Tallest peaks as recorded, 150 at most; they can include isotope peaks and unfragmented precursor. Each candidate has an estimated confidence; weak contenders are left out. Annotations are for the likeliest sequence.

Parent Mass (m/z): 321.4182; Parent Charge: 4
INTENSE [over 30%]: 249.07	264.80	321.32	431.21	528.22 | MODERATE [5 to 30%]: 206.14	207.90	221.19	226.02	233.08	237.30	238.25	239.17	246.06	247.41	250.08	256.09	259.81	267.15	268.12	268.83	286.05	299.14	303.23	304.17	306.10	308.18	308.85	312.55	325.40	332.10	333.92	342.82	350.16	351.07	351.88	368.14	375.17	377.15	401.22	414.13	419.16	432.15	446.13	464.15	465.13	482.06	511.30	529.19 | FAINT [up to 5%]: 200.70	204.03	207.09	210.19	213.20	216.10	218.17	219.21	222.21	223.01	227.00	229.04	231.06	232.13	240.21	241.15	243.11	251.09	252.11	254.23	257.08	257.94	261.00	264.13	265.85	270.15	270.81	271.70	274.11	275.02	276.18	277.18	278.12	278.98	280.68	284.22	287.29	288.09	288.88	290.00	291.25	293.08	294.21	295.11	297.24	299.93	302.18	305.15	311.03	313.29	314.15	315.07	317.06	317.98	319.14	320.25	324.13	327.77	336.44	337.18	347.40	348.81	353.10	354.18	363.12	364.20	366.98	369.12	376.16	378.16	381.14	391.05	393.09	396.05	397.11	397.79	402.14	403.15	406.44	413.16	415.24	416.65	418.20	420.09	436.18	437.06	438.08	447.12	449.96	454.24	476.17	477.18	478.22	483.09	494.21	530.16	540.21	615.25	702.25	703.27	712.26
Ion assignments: b2-H2O at 249.07 | y4 2+ at 264.80 | b2 at 267.15 | y2 at 303.23 | y5 2+ at 308.18 | b3-H2O at 350.16 | b3-H2O isotope at 351.07 | y6 2+ at 351.88 | b3 at 368.14 | b3 isotope at 369.12 | y7 2+ at 401.22 | y3 at 431.21 | y3 isotope at 432.15 | b4-H2O at 464.15 | b4 at 482.06 | b4 isotope at 483.09 | y4 at 528.22 | y4 isotope at 529.19
Peptide matches:
1) EHTNVSSPQKR	99%
Mods: none
Molecular formula: C52H87N19O19
Error: +0.9 ppm
Share of listed intensity explained: 40%
Bonds covered: 8 of 10
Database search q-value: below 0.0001
Source protein: Small ribosomal subunit protein uS12 (rpsL, P21472)
Protein positions: 34-44
Neutral mass: 1281.644 Da
Order not fixed by the main ion series: E1-H2, K10-R11

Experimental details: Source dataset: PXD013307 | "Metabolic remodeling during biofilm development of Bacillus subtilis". Sample organism: Bacillus subtilis subsp. subtilis NCIB 3610 = ATCC 6051 = DSM 10. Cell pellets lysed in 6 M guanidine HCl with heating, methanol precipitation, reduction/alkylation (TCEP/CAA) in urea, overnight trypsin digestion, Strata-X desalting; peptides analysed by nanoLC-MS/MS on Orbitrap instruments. The sample: strain: NCIB 3610; material: pellicle biofilm cells; time: 32 h. Proteolysis was carried out with trypsin. Fragmentation type: HCD. Fragment tolerance: 0.5 m/z.